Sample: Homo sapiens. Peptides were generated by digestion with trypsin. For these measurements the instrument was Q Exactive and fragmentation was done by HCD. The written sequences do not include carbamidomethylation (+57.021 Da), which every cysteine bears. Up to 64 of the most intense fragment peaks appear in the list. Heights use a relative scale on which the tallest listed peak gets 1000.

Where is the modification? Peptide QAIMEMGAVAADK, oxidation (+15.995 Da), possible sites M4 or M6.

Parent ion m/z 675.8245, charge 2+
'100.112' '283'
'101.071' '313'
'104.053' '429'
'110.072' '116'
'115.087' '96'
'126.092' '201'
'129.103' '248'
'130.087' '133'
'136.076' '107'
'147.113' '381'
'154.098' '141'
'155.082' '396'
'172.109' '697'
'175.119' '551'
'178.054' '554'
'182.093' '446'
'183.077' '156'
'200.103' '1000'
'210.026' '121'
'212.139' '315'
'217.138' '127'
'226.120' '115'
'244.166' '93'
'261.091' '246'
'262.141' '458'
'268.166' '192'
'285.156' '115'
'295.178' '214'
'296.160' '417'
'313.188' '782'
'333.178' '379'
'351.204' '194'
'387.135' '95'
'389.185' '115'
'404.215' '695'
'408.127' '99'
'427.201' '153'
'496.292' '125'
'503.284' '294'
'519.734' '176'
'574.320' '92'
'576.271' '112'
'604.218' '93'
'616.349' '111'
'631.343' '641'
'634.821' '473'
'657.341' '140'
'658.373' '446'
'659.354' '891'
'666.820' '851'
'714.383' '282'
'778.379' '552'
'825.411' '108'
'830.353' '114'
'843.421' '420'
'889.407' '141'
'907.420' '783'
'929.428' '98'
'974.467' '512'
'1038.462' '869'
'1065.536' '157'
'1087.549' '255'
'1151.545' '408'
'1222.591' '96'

Site = M6; peptide = QAIMEM(+15.99)GAVAADK. A modification at M6 accounts for y8 at 778.379 and y9 at 907.420, whereas one at M4 does not.

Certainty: 0.99
Peak labels: 101.071: a1, 104.053: imm. M, 129.103: y1-H2O, 130.087: y1-NH3, 147.113: y1, 172.109: a2, 182.093: b2-H2O, 183.077: b2-NH3, 200.103: b2, 261.091: int. ME, 262.141: y2, 295.178: b3-H2O, 296.160: b3-NH3, 313.188: b3, 333.178: y3, 404.215: y4, 408.127: int. MEM(+15.99), 427.201: b4-NH3, 503.284: y5, 519.734: y10++, 574.320: y6, 576.271: y11++, 631.343: y7, 666.820: prec-H2O++, 714.383: y8-CH4SO, 778.379: y8, 830.353: b8-H2O, 843.421: y9-CH4SO, 889.407: y9-H2O, 907.420: y9, 929.428: b9-H2O, 974.467: y10-CH4SO, 1038.462: y10, 1087.549: y11-CH4SO, 1151.545: y11, 1222.591: y12